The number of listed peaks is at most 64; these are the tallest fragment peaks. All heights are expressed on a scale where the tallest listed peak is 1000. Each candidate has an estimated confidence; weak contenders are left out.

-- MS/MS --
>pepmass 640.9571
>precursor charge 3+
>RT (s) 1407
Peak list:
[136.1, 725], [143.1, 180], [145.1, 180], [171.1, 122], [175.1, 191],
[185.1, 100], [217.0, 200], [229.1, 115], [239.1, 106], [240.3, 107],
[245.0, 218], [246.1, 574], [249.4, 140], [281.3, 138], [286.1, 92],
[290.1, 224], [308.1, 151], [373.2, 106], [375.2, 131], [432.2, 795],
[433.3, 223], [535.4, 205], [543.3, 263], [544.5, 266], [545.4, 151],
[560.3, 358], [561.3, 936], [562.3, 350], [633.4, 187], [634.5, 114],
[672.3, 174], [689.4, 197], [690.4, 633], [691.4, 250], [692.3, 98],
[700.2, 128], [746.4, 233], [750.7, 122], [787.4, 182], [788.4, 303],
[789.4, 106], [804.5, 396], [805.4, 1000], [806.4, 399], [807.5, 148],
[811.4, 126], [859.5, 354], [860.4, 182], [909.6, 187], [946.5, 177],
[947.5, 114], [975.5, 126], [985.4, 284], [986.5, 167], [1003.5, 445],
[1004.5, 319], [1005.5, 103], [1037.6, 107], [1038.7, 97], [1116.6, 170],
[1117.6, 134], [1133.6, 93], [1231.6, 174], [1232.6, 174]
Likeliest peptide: GSYLTHEASGLDEQ[Deamidated]GEAR (95%)
Elemental formula: C79H121N23O33 | Intensity explained: 68% | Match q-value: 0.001 | Protein: Cell adhesion molecule 4 (Cadm4, Q8R464) | Organism: Mus musculus | Neutral mass: 1919.849 Da
Ions assigned: imm Y at 136.1 | b2+ at 145.1 | y1+ at 175.1 | y2-NH3+ at 229.1 | y2+ at 246.1 | y5++ at 281.3 | b3-H2O+ at 290.1 | b3+ at 308.1 | y3+ at 375.2 | y4+ at 432.2 | y4+ isotope at 433.3 | y5-H2O+ at 543.3 | y5+ at 561.3 | y5+ isotope at 562.3 | y6+ at 690.4 | y6+ isotope at 691.4 | y7-H2O+ at 787.4 | b7+ at 788.4 | b7+ isotope at 789.4 | y7+ at 805.4 | y7+ isotope at 806.4 | b8+ at 859.5 | b8+ isotope at 860.4 | b9+ at 946.5 | b9+ isotope at 947.5 | y9+ at 975.5 | b10-H2O+ at 985.4 | b10-H2O+ isotope at 986.5 | b10+ at 1003.5 | b10+ isotope at 1004.5 | b11+ at 1116.6 | b11+ isotope at 1117.6 | y11+ at 1133.6 | b12+ at 1231.6

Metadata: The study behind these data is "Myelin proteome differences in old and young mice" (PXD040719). Species of origin: Mus musculus. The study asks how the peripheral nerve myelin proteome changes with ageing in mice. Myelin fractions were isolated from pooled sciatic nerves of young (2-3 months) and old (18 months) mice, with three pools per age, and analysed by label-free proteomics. Sample conditions: strain: C57BL/6J; material: sciatic nerve myelin fraction (pooled nerves); extract: myelin isolated by sucrose gradient ultracentrifugation. Peptides were produced with trypsin as the protease. Instrument: Orbitrap Fusion Lumos; fragmentation: HCD. Fragment masses are of low resolution, good to about 0.5 m/z.